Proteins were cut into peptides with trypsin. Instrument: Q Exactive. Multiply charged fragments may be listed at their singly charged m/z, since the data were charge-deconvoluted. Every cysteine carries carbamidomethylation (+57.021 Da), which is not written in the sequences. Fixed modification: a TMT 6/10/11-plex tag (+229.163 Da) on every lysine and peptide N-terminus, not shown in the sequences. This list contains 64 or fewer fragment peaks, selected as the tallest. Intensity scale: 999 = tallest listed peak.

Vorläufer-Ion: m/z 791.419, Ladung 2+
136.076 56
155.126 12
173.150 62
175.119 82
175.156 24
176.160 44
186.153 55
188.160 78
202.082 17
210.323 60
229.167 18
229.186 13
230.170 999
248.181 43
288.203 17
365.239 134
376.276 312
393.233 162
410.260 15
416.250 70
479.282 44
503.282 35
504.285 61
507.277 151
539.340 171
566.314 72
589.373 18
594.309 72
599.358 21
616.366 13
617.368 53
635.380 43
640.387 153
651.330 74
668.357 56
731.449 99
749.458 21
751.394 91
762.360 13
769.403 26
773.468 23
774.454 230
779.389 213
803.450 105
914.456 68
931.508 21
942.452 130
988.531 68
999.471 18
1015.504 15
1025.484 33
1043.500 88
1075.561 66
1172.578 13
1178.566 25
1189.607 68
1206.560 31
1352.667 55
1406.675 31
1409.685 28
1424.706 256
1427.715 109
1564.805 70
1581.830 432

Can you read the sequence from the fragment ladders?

The 2+ precursor at m/z 791.419 corresponds to a neutral mass of 1580.823 Da.

Stepping through the y ions from the C-terminus, beginning from water plus a proton (19.018):
y1 376.276: +357.258 = K(+229.16)
y2 539.340: +163.064 = Y
y3 640.387: +101.047 = T
y4 803.450: +163.063 = Y
y5 931.508: +128.058 = Q
y6 988.531: +57.023 = G
y7 1075.561: +87.030 = S
y8 1189.607: +114.046 = N
Delta mass, final y ion to intact peptide (MH+): 392.22 = Y with the terminal +229.16

Reading from the N-terminal end, the b series starts at a proton (1.007):
b1 393.233: +392.226 = Y with the terminal +229.16
b2 507.277: +114.044 = N
b3 594.309: +87.032 = S
b4 651.330: +57.021 = G
b5 779.389: +128.059 = Q
b6 942.452: +163.063 = Y
b7 1043.500: +101.048 = T
b8 1206.560: +163.060 = Y
Difference between MH+ less water and the last b ion: 357.26 = K(+229.16)

We match the spectrum to YNSGQYTYK, calculated mass 1580.824 Da.

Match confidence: 0.99
Peak annotations: Y immonium at 136.08, whole tag at 230.17, a(1) at 365.24, y(1) at 376.28, b(1) at 393.23, a(2) at 479.28, b(2) at 507.28, y(2) at 539.34, a(3) at 566.31, b(3) at 594.31, y(3) at 640.39, b(4) at 651.33, a(5) at 751.39, b(5)-17 at 762.36, b(5) at 779.39, y(4) at 803.45, a(6) at 914.46, y(5) at 931.51, b(6) at 942.45, y(6) at 988.53, a(7) at 1015.50, b(7)-18 at 1025.48, b(7) at 1043.50, y(7) at 1075.56, y(8)-17 at 1172.58, a(8) at 1178.57, y(8) at 1189.61, b(8) at 1206.56, parent at 1581.83